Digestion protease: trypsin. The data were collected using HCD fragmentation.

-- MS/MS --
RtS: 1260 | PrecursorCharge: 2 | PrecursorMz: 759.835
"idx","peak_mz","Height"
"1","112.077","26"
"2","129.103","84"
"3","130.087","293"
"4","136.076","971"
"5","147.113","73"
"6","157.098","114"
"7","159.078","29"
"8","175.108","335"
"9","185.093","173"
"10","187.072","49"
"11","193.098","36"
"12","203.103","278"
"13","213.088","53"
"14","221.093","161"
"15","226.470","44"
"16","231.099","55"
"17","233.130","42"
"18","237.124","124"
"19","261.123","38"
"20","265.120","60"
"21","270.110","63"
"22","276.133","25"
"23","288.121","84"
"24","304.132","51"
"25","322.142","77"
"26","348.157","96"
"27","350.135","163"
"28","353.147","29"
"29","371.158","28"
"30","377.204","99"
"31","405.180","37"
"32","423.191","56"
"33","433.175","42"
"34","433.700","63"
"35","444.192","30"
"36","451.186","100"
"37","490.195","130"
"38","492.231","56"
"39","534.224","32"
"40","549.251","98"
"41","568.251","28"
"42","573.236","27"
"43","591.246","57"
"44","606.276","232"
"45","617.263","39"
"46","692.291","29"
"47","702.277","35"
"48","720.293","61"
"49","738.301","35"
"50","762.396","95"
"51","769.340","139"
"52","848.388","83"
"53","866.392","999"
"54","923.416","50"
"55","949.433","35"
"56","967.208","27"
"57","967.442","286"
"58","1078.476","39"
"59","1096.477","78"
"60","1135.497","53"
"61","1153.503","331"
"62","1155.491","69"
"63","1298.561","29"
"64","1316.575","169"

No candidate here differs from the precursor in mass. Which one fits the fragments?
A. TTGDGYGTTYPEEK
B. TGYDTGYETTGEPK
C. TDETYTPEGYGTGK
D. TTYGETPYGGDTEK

The peptide is TTYGETPYGGDTEK (D).

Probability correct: 99%
Explained peaks:
  129.103 y1-H2O
  130.087 y1-NH3
  136.076 imm Y
  147.113 y1
  159.078 internal GE-CO
  175.108 a2
  185.093 b2-H2O
  187.072 internal GE
  193.098 internal YG-CO
  203.103 b2
  213.088 internal ET-H2O
  221.093 internal YG
  231.099 internal ET
  233.130 internal PY-CO
  237.124 internal TY-CO
  261.123 internal PY
  265.120 internal TY
  270.110 internal GET-H2O
  288.121 internal GET
  304.132 internal TYG-H2O
  322.142 internal TYG
  348.157 b3-H2O
  350.135 internal YGE
  377.204 y3
  405.180 b4-H2O
  423.191 b4
  433.700 y8++
  451.186 internal TYGE
  490.195 internal PYGGD
  492.231 y4
  534.224 b5-H2O
  549.251 y5
  568.251 y11-H2O++
  591.246 internal PYGGDT
  606.276 y6
  769.340 y7
  848.388 y8-H2O
  866.392 y8
  949.433 y9-H2O
  967.442 y9
  1078.476 y10-H2O
  1096.477 y10
  1135.497 y11-H2O
  1153.503 y11
  1298.561 y12-H2O
  1316.575 y12